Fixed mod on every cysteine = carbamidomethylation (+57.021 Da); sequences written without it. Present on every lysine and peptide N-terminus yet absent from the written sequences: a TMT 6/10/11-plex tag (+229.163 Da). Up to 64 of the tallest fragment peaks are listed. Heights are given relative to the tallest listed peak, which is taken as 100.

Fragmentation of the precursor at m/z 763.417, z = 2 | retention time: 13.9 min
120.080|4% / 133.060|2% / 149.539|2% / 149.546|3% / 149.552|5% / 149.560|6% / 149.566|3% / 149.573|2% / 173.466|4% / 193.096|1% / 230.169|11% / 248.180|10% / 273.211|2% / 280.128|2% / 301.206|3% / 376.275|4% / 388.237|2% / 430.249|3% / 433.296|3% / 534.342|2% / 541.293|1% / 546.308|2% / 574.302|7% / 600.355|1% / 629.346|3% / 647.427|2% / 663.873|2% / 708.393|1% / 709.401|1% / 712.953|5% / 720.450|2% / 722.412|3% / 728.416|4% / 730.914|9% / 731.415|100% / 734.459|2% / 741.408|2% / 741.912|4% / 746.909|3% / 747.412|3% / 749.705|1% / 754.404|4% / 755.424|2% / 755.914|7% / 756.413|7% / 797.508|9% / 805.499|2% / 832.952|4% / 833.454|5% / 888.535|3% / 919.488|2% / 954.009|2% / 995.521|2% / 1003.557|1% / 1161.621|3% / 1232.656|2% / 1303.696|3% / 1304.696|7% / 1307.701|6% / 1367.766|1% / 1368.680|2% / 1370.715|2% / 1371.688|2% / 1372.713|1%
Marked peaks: {"731.415": "precursor-CH4SO++", "230.169": "intact tag", "574.302": "b4", "376.275": "y1", "754.404": "precursor-H2O++", "888.535": "y7-CH4SO", "301.206": "b1", "433.296": "y2", "1161.621": "y10-CH4SO", "734.459": "y5", "534.342": "y3", "805.499": "y6", "273.211": "a1", "388.237": "b2", "546.308": "a4", "647.427": "y4", "1003.557": "y8-CH4SO"}
Match: ASADM[Oxidation]ASLTGK
Estimated confidence: strong, 90%
Formula: C58[13C]8H114N14[15N]2O22S
Monoisotopic mass: 1524.8223 Da
Backbone bonds with an ion: 9 of 10
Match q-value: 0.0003
Protein: RNA-binding protein VTS1 (CTHT_0027430, G0S749)
Protein positions: 40-50
Species: Chaetomium thermophilum

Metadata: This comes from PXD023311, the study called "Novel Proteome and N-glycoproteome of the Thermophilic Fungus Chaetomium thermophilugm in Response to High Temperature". The sample was sourced from Thermochaetoides thermophila. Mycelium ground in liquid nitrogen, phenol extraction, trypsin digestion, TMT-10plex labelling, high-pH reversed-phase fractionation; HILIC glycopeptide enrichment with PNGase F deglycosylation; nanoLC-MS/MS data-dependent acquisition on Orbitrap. Experimental condition: strain: CGMCC 3.17990; material: mycelium; medium: CCM medium; time: 3 days growth; temperature: 30, 50 and 55 °C mixed in one TMT set; fraction: 1. The peptides result from digestion with trypsin. The mass spectrometer used was Q Exactive Plus, with HCD as the fragmentation method.